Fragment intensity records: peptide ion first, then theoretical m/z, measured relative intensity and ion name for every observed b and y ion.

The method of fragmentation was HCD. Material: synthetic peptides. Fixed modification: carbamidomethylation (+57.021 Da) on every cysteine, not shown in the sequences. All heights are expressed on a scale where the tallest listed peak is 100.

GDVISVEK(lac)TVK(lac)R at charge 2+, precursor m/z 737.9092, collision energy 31
173.056 7 b2
175.119 21 y1
272.124 57 b3
375.235 19 y2
385.208 10 b4
450.737 1 b8^2
474.303 4 y3
501.261 3 b9^2
571.309 6 b6
575.351 32 y4
775.467 26 y5
900.467 1 b8
904.510 54 y6
1001.515 1 b9
1003.578 34 y7
1090.610 100 y8
1203.694 11 y9

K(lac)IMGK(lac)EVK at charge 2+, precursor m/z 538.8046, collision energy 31
147.113 13 y1
246.181 8 y2
314.207 21 b2
351.696 1 b5^2
375.224 7 y3
382.205 1 y6^2
445.248 4 b3
465.752 1 b7^2
502.269 2 b4
575.340 4 y4
632.361 25 y5
702.385 1 b5
763.402 100 y6
831.428 2 b6
876.486 18 y7
930.496 4 b7

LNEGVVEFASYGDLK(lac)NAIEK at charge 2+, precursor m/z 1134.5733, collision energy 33
147.113 23 y1
228.134 70 b2
276.155 23 y2
357.177 30 b3
389.239 22 y3
414.198 35 b4
460.277 25 y4
513.267 43 b5
574.320 81 y5
774.436 50 y6
887.520 48 y7
1002.547 8 y8
1059.568 64 y9
1222.631 50 y10
1266.600 8 b12
1309.663 100 y11
1380.701 62 y12
1527.769 62 y13
1656.812 47 y14
1755.880 45 y15

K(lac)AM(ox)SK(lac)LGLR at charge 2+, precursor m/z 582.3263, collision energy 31
175.119 66 y1
272.160 93 b2
288.203 13 y2
345.224 56 y3
419.196 32 b3
438.728 3 b7^2
446.750 9 y7^2
458.309 48 y4
482.268 1 y8^2
506.228 7 b4
658.425 27 y5
706.344 6 b5
745.457 94 y6
819.428 1 b6
876.450 6 b7
892.492 100 y7
963.529 61 y8
989.534 5 b8

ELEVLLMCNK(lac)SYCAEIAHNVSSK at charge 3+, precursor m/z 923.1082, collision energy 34
147.113 27 y1
234.145 9 y2
243.134 83 b2
321.177 38 y3
372.177 100 b3
420.245 13 y4
471.245 30 b4
534.288 40 y5
584.329 26 b5
671.347 59 y6
697.413 9 b6
742.384 73 y7
855.468 32 y8
984.511 36 y9
1055.548 38 y10